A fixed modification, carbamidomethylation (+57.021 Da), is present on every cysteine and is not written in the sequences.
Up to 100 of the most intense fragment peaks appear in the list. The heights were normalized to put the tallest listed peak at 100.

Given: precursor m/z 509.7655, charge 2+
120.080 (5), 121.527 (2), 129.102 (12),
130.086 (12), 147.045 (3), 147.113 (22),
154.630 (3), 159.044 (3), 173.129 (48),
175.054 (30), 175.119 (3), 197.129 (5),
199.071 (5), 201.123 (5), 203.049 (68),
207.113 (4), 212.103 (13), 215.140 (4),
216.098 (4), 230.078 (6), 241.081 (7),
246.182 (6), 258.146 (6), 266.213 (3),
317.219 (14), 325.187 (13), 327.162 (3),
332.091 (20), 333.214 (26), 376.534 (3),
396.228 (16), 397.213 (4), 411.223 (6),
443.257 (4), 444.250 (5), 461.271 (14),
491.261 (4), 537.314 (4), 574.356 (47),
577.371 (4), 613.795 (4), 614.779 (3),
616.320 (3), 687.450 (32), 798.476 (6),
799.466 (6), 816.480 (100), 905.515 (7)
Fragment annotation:
y1	147.113
y2	246.182
y3	333.214
y4	461.271
y5	574.356
y7	816.480
b1	203.049
b2	332.091
y1-H2O	129.102
y1-NH3	130.086
y4-H2O	443.257
y4-NH3	444.250
y7-H2O	798.476
a1	175.054
QS internal	216.098
Assignment: (+42.01)-CEILQSVK, probability 99%
Chemical formula: C43H75N11O15S
Calculated mass: 1017.5165 Da
Cleavages seen: 7 of 7
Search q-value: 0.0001
Protein match: F-box/WD repeat-containing protein 9-like isoform X1 (LOC113502021, A0A7E5WFJ1)
Protein positions: 2-9
Taxon: Trichoplusia ni
Observed mass: 1017.516 Da

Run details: Species in the dataset: Spodoptera frugiperda and Trichoplusia ni. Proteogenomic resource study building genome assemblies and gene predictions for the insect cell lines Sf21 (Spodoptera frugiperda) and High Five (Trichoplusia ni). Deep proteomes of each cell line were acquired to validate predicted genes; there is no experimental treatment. Sample details: strain: High Five; material: cells; extract: tryptic peptides, high pH reversed-phase prefractionated; method: MaxQuant Andromeda peak list, HCD FTMS. Digestion enzyme: trypsin. Fragments with a clear isotope pattern were recalculated as singly charged ions.